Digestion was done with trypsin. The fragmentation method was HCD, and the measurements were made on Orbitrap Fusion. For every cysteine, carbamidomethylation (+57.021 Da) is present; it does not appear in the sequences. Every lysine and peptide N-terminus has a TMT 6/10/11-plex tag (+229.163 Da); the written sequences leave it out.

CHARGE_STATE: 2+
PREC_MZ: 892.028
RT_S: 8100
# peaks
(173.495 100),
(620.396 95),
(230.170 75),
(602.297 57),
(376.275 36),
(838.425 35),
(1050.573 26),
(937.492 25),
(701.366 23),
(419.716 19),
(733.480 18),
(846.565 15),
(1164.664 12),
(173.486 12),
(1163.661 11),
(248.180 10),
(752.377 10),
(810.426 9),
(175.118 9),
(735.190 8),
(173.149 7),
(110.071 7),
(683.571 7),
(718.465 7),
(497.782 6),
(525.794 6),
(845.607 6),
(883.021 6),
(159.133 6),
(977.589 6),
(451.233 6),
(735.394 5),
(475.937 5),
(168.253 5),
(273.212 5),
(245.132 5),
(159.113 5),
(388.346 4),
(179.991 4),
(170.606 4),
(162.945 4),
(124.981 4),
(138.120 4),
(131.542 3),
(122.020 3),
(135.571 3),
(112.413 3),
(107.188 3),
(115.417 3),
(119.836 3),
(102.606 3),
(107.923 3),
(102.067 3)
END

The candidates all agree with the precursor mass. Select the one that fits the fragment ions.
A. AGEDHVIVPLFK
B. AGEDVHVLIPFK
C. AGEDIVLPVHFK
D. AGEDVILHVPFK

B, that is, AGEDVHVLIPFK. Matched b and y ion counts: 7 for A, 12 for B, 2 for C and 5 for D.

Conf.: very high, 99%
Matched peaks: 376.275 is y1, 620.396 is y3, 733.480 is y4, 846.565 is y5, 602.297 is b4, 701.366 is b5, 838.425 is b6, 419.716 is b6++, 937.492 is b7, 1050.573 is b8, 525.794 is b8++, 1163.661 is b9, 273.212 is a1, 810.426 is a6, 883.021 is parent-H2O++, 451.233 is internal DVHV, 110.071 is imm. H, 230.170 is whole tag, 1164.664 is b9 13C